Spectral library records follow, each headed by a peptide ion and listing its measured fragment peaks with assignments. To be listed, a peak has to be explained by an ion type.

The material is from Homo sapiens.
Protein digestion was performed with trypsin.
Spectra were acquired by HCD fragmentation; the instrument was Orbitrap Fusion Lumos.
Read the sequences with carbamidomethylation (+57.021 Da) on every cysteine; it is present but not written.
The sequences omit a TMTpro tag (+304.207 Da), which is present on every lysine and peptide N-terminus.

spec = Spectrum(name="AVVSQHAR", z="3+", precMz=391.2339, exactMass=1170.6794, moz=np.array([110.071,158.092,175.119,181.108,192.111,209.103,229.129,246.156,247.627,256.140,299.656,305.214,335.146,337.161,348.256,353.156,366.188,376.251,383.214,424.193,447.325,452.224,475.319,493.262,494.246,511.273,546.393,574.388,580.294,581.278,598.304,643.409,661.419,680.347,697.372,796.440]), ab=np.array([20,4,30,2,6,9,3,19,3,1,3,10,4,2,18,7,9,100,25,4,14,2,68,2,11,10,2,10,3,11,43,4,3,2,13,4]), ann=["immonium H","y_1-NH3","y_1","int HA-CO","y_3++","int HA","y_2-NH3","y_2","y_4-NH3++","y_4++","y_5++","tag ion","int SQH-H2O","int QHA","a_1","int SQH","y_3-NH3","b_1","y_3","int SQHA","a_2","int VSQH","b_2","y_4-H2O","y_4-NH3","y_4","a_3","b_3","y_5-H2O","y_5-NH3","y_5","b_4-H2O","b_4","y_6-NH3","y_6","y_7"])
How sure: high